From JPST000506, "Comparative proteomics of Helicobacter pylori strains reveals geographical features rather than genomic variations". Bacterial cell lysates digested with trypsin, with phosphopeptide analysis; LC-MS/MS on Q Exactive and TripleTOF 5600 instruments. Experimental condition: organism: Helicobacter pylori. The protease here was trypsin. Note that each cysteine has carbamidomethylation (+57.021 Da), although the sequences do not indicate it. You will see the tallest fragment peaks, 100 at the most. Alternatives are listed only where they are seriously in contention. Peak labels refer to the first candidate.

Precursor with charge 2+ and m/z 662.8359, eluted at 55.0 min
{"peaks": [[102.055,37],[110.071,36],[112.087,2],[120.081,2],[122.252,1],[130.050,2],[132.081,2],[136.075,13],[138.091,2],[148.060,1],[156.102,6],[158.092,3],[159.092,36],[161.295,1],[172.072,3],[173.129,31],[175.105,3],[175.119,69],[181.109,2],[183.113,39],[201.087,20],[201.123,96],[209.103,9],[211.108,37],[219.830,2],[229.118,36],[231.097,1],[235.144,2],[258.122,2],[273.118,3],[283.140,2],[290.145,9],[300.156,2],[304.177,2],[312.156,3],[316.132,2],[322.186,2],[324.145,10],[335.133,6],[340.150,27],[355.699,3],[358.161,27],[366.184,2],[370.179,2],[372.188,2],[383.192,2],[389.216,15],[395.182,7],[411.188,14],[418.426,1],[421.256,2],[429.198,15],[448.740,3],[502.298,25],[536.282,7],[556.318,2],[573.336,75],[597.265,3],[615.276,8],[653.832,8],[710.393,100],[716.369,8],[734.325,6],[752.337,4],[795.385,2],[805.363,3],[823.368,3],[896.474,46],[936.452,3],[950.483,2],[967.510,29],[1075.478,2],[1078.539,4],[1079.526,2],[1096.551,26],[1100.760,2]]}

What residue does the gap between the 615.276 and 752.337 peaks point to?
Observed 137.061, residue mass 137.059, matched to histidine (H).

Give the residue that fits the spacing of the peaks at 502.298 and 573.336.
Observed difference: 71.038. Matching residue: alanine (A). Residue mass: 71.037.

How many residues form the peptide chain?
It has 11 residues.

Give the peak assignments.
175.119 y1 | 290.145 y2 | 389.216 y3 | 502.298 y4 | 573.336 y5 | 710.393 y6 | 355.699 y6(2+) | 896.474 y7 | 448.740 y7(2+) | 967.510 y8 | 1096.551 y9 | 229.118 b2 | 358.161 b3 | 429.198 b4 | 615.276 b5 | 752.337 b6 | 823.368 b7 | 936.452 b8 | 158.092 y1-NH3 | 273.118 y2-NH3 | 372.188 y3-NH3 | 950.483 y8-NH3 | 1078.539 y9-H2O | 1079.526 y9-NH3 | 211.108 b2-H2O | 340.150 b3-H2O | 411.188 b4-H2O | 597.265 b5-H2O | 734.325 b6-H2O | 805.363 b7-H2O | 102.055 a1 | 201.123 a2 | 653.832 p-H2O(2+) | 181.109 int(HA-CO) | 201.087 int(EA) | 209.103 int(HA) | 258.122 int(AW) | 300.156 int(VEA) | 322.186 int(HAL) | 324.145 int(WH) | 395.182 int(AWH) | 421.256 int(HALV) | 110.071 immonium H | 112.087 immonium R-NH3 | 159.092 immonium W

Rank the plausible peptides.
EVEAWHALVDR, very high, 99%